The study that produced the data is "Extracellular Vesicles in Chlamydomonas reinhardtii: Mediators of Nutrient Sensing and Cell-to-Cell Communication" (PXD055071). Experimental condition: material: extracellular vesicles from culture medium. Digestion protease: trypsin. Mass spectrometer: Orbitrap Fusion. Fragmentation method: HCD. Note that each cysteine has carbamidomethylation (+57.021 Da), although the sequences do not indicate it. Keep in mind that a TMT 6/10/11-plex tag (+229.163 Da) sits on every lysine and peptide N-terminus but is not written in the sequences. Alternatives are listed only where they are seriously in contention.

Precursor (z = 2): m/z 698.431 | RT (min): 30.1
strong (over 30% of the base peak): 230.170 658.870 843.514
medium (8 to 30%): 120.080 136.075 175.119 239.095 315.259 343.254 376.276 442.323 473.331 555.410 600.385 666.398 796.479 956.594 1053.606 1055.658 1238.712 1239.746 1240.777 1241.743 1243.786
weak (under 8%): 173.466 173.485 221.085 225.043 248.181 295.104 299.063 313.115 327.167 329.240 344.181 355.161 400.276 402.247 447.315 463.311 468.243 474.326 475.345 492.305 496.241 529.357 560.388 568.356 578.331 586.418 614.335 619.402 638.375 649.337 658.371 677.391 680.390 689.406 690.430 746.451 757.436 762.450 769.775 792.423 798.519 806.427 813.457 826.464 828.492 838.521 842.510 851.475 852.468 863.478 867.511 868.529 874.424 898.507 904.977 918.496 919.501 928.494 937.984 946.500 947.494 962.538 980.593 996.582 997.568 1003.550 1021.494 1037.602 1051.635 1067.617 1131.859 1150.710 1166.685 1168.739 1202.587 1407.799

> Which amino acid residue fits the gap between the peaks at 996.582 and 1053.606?
Spacing 57.024 -> glycine (G), residue mass 57.021.

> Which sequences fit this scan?
#1 LGPALDAIAVAR | very strong

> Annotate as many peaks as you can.
175.119 [y(1)] | 230.170 [tag ion] | 315.259 [a(1)] | 343.254 [b(1)] | 400.276 [b(2)] | 568.356 [b(4)] | 600.385 [y(6)] | 796.479 [b(6)] | 828.492 [y(8)] | 867.511 [b(7)] | 980.593 [b(8)] | 996.582 [y(10)] | 1051.635 [b(9)] | 1053.606 [y(11)] | 1150.710 [b(10)]

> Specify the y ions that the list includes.
y1, y6, y8, y10 and y11.

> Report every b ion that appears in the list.
b1, b2, b4, b6, b7, b8, b9 and b10.